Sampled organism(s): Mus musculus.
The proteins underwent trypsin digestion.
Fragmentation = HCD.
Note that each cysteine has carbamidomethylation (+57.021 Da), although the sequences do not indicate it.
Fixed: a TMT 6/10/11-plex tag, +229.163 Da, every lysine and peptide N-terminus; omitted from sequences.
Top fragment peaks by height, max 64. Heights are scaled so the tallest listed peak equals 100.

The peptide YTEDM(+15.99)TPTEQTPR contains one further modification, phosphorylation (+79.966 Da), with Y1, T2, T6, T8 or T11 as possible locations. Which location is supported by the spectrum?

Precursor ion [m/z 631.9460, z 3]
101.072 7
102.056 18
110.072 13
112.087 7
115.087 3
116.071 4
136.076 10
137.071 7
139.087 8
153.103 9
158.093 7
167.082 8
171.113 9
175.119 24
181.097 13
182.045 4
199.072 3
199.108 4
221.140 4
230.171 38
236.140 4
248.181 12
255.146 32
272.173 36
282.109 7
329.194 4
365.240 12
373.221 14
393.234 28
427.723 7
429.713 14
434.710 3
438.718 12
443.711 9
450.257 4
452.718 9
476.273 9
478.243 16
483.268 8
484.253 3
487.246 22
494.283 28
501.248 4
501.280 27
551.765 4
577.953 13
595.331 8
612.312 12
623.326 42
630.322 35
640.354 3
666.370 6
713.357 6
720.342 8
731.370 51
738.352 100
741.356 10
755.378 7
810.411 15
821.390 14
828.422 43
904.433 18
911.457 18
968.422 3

The site is T6: YTEDM(+15.99)T(+79.97)PTEQTPR. The observation of y6 at 731.370 and y7 at 828.422 is consistent with T6 and inconsistent with T8. b2 at 494.283, b3 at 623.326 and b4 at 738.352 will fit T6 but will not fit T2. Placement on T6 fits b2 at 494.283, b3 at 623.326 and b4 at 738.352; placement on Y1 does not.

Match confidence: confident
Ion assignments: immonium Q (101.07) | immonium E (102.06) | immonium R-NH3 (112.09) | immonium Y (136.08) | y1-NH3 (158.09) | int. PT-CO (171.11) | y1 (175.12) | int. PT-H2O (181.10) | int. PT (199.11) | cleaved tag (230.17) | y2-NH3 (255.15) | y2 (272.17) | a1 (365.24) | y3 (373.22) | b1 (393.23) | b2-H2O (476.27) | y4-H2O (483.27) | y4-NH3 (484.25) | b2 (494.28) | y4 (501.28) | a3 (595.33) | y5-H2O (612.31) | b3 (623.33) | y5 (630.32) | y6-H2O (713.36) | b4-H2O (720.34) | y6 (731.37) | b4 (738.35) | y7-H2O (810.41) | b5-CH4SO (821.39) | y7 (828.42) | y8-H3PO4 (911.46) | b6-H3PO4 (968.42)